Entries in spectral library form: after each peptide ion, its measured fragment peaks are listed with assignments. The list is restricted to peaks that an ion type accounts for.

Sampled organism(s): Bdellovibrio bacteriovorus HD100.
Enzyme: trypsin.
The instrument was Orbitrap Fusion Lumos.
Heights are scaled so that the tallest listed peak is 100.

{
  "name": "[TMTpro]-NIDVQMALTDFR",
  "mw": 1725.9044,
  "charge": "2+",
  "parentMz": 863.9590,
  "mz": [217.081, 305.159, 305.214, 322.186, 419.256, 420.188, 437.211, 504.347, 515.311, 532.339, 647.365, 651.343, 722.381, 746.435, 855.444, 874.496, 981.481, 1005.536, 1076.562, 1080.547, 1189.663, 1195.573, 1308.658, 1405.722],
  "intensity": [3, 8, 6, 100, 16, 3, 4, 5, 3, 8, 28, 4, 4, 11, 8, 20, 6, 7, 12, 39, 3, 9, 7, 13],
  "ion": ["internal TD", "y2-NH3", "tag ion", "y2", "b1", "y3-NH3", "y3", "a2", "b2-NH3", "b2", "b3", "y5", "y6", "b4", "p-NH3++", "b5", "y8", "b6", "b7", "y9", "b8", "y10", "y11", "b10"]
}
Posterior probability: 99%

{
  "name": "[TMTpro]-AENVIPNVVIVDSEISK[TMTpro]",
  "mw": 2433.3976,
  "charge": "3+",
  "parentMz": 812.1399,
  "mz": [185.165, 212.103, 213.159, 305.214, 311.171, 328.186, 376.251, 410.239, 451.320, 505.293, 523.324, 538.352, 619.337, 622.391, 651.436, 690.410, 718.405, 780.479, 803.495, 814.461, 831.489, 867.510, 964.525, 982.536, 1042.582, 1063.596, 1081.605, 1141.654, 1194.691, 1240.722, 1293.754, 1353.802],
  "intensity": [3, 17, 2, 3, 31, 1, 3, 19, 22, 2, 6, 43, 13, 1, 18, 5, 38, 5, 4, 1, 100, 7, 1, 9, 3, 1, 7, 5, 4, 4, 1, 1],
  "ion": ["internal VI-CO", "internal PN", "internal VI", "tag ion", "internal PNV", "internal IVD", "b1", "internal PNVV", "y1", "b2", "internal PNVVI", "y2", "b3", "internal PNVVIV", "y3", "a4", "b4", "y4", "a5", "b5-NH3", "b5", "y5", "y6-H2O", "y6", "b7", "y7-H2O", "y7", "b8", "y8", "b9", "y9", "b10"]
}
Posterior probability: 99%

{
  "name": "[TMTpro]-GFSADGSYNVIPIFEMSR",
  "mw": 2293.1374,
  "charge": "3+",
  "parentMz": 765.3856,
  "mz": [120.080, 136.075, 305.214, 393.190, 509.303, 578.324, 596.336, 667.373, 669.300, 782.396, 839.418, 879.437, 898.459, 908.441, 926.451, 992.521, 1071.506, 1091.591, 1203.556, 1205.630],
  "intensity": [36, 27, 6, 5, 10, 6, 11, 13, 16, 21, 14, 100, 5, 29, 29, 26, 4, 9, 11, 9],
  "ion": ["F immonium", "Y immonium", "tag ion", "y3", "b2", "b3-H2O", "b3", "b4", "y5", "b5", "b6", "y7", "a7", "b7-H2O", "b7", "y8", "b8-H2O", "y9", "b9", "y10"]
}
Posterior probability: 99%

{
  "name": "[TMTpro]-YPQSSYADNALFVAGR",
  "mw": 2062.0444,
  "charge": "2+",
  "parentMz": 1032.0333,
  "mz": [305.216, 402.245, 440.285, 468.280, 549.314, 847.476, 1023.011, 1196.605, 1283.641, 1370.674, 1498.720, 1595.777],
  "intensity": [14, 6, 36, 67, 10, 43, 6, 8, 10, 13, 6, 100],
  "ion": ["tag ion", "y4", "a1", "b1", "y5", "y8", "p-H2O++", "y11", "y12", "y13", "y14", "y15"]
}
Posterior probability: 99%